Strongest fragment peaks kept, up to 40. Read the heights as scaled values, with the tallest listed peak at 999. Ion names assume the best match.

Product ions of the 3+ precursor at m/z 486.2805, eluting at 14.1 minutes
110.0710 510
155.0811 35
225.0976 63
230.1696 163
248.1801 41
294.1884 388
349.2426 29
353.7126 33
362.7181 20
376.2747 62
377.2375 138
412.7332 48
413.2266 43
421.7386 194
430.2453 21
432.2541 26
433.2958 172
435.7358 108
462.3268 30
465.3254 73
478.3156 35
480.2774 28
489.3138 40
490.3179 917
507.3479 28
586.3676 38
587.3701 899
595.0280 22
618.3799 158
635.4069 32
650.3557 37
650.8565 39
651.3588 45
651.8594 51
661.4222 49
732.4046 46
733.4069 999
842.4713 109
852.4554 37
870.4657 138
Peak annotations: y1 at 376.2747, y2 at 433.2958, y4 at 587.3701, y4^2+ at 294.1884, y5^2+ at 362.7181, b1 at 377.2375, b2 at 490.3179, b3 at 618.3799, b4 at 733.4069, b5 at 870.4657, b5^2+ at 435.7358, b5-H2O at 852.4554, a1 at 349.2426, a2 at 462.3268, a5 at 842.4713, p-H2O^3+ at 480.2774, int(PG) at 155.0811, immonium H at 110.0710, whole tag at 230.1696
Rank 1: (tmt)-FIQDHPGGK(tmt), 99%
Monoisotopic mass: 1455.8240 Da
Share of listed intensity explained: 83%
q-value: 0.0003
Protein's organism: Chaetomium thermophilum
Order not fixed by the main ion series: P6-G7

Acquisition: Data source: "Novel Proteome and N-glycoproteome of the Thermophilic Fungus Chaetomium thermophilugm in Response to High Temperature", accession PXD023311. Taxonomy: Thermochaetoides thermophila. The sample: strain: CGMCC 3.17990; material: mycelium; medium: CCM medium; time: 3 days growth; temperature: 30, 50 and 55 °C mixed in one TMT set; fraction: 7. The peptides come from proteins digested with trypsin. Instrument and fragmentation method: Q Exactive Plus, HCD.